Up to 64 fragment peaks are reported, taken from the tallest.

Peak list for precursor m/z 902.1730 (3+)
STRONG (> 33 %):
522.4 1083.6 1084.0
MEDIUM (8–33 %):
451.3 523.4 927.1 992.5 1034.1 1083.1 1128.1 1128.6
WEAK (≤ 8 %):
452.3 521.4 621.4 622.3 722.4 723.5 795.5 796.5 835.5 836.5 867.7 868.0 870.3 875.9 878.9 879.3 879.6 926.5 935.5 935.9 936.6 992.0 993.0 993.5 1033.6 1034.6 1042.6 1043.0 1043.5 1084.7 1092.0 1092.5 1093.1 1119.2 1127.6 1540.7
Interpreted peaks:
ion	m/z
y1 +K[+304.2071]	451.3
y2 +A	522.4
y3 +V	621.4
y4 +T	722.4
y5 +L	835.5
b4	795.5
b14++	935.9
b15++ +L	992.5
b16++ +T	1043.0
b18++ +VA	1128.1
b14-H2O++	926.5
b16-H2O++	1033.6
b17-H2O++	1083.6
y1 M+1	452.3
y2 M+1	523.4
y3 M+1	622.3
y4 M+1	723.5
b4 M+1	796.5
Candidate: [+304.2071]-IFTEPQQGATYDTLLTVAK[+304.2071], good
Mods: a TMTpro tag on the N-terminus and a TMTpro tag on K19
Molecular formula: C111[13C]14H200N24[15N]4O37
Precursor error: -0.3 ppm
Intensity explained: 58%
Protein match: Putative monooxygenase (KY5_6098, A0A291QHX8)
Organism: Streptomyces formicae
Order not fixed by the main ion series: I1-E4, P5-L14

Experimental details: The sample material stems from Streptomyces formicae. Sample conditions: material: whole-cell biomass; medium: SFM agar; time: 5 days growth. The enzyme used for digestion was trypsin. Spectra were acquired by CID fragmentation; the instrument was Orbitrap Eclipse. The fragment scans are low resolution (about ±0.5 m/z).